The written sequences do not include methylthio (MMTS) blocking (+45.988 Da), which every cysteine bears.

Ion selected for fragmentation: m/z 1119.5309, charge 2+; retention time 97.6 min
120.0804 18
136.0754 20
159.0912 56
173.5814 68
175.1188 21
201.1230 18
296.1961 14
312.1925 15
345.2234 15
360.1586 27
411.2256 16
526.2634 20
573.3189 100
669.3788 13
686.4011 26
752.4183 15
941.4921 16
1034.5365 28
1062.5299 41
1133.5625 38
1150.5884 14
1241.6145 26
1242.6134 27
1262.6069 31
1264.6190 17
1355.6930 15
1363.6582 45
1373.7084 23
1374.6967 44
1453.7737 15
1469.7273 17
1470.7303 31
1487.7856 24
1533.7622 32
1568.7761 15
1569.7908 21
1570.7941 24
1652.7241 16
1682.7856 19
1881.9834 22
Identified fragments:
m/z 175.1188: y1 +R
m/z 573.3189: y5
m/z 686.4011: y6 +L
m/z 1062.5299: y10
m/z 1133.5625: y11 +A
m/z 1262.6069: y12 +E
m/z 1363.6582: y13 +T
m/z 1533.7622: y15 +GL
m/z 201.1230: b2 +LS
m/z 669.3788: y6-17
m/z 296.1961: b3-18
Top candidate: LSLQNCGLTEAGCGILPGMLR (near certain)
Molecular formula: C92H160N26O28S5
Calculated mass: 2237.0499 Da
Precursor mass error: -1.2 ppm
Intensity explained: 36%
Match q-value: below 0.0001
Protein's organism: Mus musculus

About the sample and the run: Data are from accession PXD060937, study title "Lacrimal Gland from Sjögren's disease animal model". Biological source: Mus musculus. The enzyme used for digestion was trypsin. Setup: Orbitrap Fusion ETD, HCD.